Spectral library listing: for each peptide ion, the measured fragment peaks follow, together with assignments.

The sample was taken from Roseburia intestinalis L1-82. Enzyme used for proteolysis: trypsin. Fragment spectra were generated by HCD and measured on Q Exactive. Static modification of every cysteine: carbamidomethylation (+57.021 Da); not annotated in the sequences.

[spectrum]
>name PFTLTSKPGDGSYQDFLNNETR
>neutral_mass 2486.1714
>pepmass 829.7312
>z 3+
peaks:
173.128 61, 175.119 277 <y1>, 181.097 52, 183.113 59, 185.128 300, 185.165 141,
186.124 54, 187.144 473 <TL-CO internal>, 199.108 124, 199.180 376, 201.123 157, 213.160 125,
215.139 241 <TL internal>, 216.134 267 <SK internal>, 217.082 50, 217.133 999 <a2>, 223.155 96, 226.119 94,
227.103 118, 227.175 292, 228.134 51 <LN internal>, 244.093 57 <QD internal>, 245.128 565 <b2>, 249.124 105 <FT internal>,
249.159 51, 251.150 51, 270.108 210 <PGD internal>, 276.167 186 <y2>, 277.155 51, 284.196 304,
298.176 105 <TLT-H2O internal>, 298.212 61, 316.185 58 <TLT internal>, 326.171 94, 328.166 186 <b3-H2O>, 346.176 406 <b3>,
347.203 165, 441.249 57 <b4-H2O>, 444.282 166, 472.275 130, 519.253 129 <y4>, 575.314 110,
633.294 326 <y5>, 674.335 60, 746.379 280 <y6>, 820.310 56, 856.882 111 <y15++>, 857.379 142 <y15++ 13C>,
893.448 463 <y7>, 916.480 128, 921.424 105, 1008.471 394 <y8>, 1015.469 123, 1031.519 198,
1119.511 54 <y9-NH3>, 1122.025 73 <y20++>, 1122.533 145 <y20++ 13C>, 1136.532 248 <y9>, 1259.622 101, 1360.669 127,
1431.710 227, 1443.654 160 <y12>, 1695.746 82, 1712.753 463 <y15>
Conf.: confident